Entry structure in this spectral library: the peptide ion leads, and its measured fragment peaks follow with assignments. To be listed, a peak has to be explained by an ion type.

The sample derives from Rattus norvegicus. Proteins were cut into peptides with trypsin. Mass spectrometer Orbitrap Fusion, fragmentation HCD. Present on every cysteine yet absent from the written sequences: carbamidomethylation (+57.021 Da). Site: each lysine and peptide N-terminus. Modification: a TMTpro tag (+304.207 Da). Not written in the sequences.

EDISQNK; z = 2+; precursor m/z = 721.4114
305.215: 31 whole tag
406.262: 9 a1
434.257: 26 b1
451.320: 34 y1
548.337: 4 y2-NH3
549.284: 100 b2
565.363: 29 y2
634.374: 6 a3
662.369: 25 b3
676.395: 11 y3-NH3
693.423: 12 y3
731.391: 6 b4-H2O
749.401: 16 b4
780.454: 23 y4
849.463: 3 a5
859.449: 6 b5-H2O
877.460: 10 b5
893.539: 16 y5
963.505: 3 a6
991.501: 10 b6
1008.569: 7 y6
ID confidence: very high, 98%